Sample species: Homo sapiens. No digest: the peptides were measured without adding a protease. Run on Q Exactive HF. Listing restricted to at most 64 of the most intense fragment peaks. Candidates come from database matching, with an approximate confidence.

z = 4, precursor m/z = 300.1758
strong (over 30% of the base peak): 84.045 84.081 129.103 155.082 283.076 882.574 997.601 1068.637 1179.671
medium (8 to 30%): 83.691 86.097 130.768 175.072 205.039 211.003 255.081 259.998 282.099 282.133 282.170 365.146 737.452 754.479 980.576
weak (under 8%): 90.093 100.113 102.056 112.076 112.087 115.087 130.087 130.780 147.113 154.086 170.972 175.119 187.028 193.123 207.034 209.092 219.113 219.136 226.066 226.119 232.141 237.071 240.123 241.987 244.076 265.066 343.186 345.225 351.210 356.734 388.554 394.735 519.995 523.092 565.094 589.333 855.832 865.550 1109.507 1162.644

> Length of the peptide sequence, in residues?
The peptide is 10 residues long.

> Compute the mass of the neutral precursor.
By the relation M = (m/z − 1.00728) × 4, M is 1196.674 Da.

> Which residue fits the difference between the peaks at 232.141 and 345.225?
The gap equals 113.084 and corresponds to leucine or isoleucine (L/I), which has a residue mass of 113.084.

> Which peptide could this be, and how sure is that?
{"EADKPRRLGR": "secure"}

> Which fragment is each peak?
175.119 y1
232.141 y2
345.225 y3
754.479 y6
882.574 y7
997.601 y8
1068.637 y9
737.452 y6-17
865.550 y7-17
980.576 y8-17
102.056 a1
84.045 E-18 immonium
84.081 K-17 immonium
86.097 L/I immonium
112.087 R-17 immonium

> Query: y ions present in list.
y1, y2, y3, y6, y7, y8 and y9.